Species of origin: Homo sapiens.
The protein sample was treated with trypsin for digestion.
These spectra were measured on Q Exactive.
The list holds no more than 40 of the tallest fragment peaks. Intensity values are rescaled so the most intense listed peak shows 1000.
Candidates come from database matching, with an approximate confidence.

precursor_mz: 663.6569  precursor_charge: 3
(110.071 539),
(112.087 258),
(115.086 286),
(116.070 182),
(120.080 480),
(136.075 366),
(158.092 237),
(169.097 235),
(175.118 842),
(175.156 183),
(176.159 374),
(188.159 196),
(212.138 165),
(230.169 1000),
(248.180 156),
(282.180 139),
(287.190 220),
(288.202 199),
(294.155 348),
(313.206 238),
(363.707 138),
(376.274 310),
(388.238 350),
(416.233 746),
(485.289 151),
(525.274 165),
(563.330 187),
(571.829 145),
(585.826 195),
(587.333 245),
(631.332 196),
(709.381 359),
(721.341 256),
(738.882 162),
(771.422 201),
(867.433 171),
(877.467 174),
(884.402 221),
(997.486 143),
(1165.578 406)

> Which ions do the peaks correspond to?
112.087 [Imm-R-NH3] | 120.080 [Imm-F] | 136.075 [Imm-Y] | 158.092 [y1-NH3] | 169.097 [internal PA] | 175.118 [y1] | 230.169 [whole tag] | 282.180 [internal PAL] | 287.190 [b1] | 288.202 [y2] | 363.707 [b5^2+] | 388.238 [a2] | 416.233 [b2] | 485.289 [a3] | 585.826 [b9^2+] | 709.381 [b5-NH3] | 721.341 [y6-H3PO4] | 877.467 [b7-NH3] | 884.402 [y7-H3PO4] | 997.486 [y8-H3PO4] | 1165.578 [y10-H3PO4]

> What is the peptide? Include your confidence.
(tmt)-GEPGRPALYFC(cam)GS(ph)IR
Match probability: 99%

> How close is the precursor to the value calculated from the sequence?
Referenced to the computed m/z of 663.6587, the error is -2.7 ppm.